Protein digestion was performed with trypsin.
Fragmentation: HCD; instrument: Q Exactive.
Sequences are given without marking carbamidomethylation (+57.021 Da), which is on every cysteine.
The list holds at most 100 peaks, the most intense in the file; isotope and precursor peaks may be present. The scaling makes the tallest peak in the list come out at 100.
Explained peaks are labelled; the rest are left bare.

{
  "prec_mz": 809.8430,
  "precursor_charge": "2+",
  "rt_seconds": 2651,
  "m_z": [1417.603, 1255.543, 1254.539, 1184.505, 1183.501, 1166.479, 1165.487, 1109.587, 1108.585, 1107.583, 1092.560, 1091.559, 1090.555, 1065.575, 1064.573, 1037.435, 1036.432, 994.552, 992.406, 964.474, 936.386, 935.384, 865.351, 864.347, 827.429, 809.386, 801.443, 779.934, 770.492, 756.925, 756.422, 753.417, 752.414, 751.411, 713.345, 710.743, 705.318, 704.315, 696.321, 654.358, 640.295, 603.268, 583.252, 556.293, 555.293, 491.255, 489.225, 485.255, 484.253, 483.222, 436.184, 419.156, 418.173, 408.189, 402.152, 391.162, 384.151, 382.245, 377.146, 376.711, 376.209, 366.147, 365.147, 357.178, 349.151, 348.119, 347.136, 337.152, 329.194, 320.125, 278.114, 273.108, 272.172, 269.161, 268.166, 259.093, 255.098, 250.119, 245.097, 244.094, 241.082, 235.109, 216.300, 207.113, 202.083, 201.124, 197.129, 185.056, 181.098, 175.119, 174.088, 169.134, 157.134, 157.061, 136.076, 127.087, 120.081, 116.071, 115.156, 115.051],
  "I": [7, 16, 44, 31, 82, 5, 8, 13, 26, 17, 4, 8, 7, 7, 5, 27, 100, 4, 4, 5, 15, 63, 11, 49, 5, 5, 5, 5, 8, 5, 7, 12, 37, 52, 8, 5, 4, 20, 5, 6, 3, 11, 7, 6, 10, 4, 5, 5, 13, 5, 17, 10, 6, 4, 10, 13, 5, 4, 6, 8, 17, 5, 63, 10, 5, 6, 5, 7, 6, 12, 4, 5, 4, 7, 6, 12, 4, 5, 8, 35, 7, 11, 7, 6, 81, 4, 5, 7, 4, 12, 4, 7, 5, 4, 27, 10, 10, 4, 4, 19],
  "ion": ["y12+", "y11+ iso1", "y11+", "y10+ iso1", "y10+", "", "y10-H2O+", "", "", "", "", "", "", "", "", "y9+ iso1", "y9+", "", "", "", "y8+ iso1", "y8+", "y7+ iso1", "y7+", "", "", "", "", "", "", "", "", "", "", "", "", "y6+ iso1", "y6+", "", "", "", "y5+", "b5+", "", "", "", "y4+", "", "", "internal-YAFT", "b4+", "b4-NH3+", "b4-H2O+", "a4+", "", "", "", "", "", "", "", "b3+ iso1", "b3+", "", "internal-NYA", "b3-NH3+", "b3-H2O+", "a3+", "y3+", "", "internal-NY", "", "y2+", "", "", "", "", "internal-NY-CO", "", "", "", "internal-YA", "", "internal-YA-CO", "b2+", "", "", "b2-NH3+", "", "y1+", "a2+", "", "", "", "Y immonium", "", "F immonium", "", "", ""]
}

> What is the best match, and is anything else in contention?
1. SNYAFTACTNCGPR, probability 99%

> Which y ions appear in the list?
y1, y2, y3, y4, y5, y6, y7, y8, y9, y10, y11 and y12.

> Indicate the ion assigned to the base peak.
It is y9+ at m/z 1036.432: the last 9 residues (TACTNCGPR), charge 1+.

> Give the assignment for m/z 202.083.
Peak m/z 202.083 -> b2+: the first 2 residues (SN), charge 1+.

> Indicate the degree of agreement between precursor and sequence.
The computed m/z is 809.8405; the error is therefore +3.1 ppm.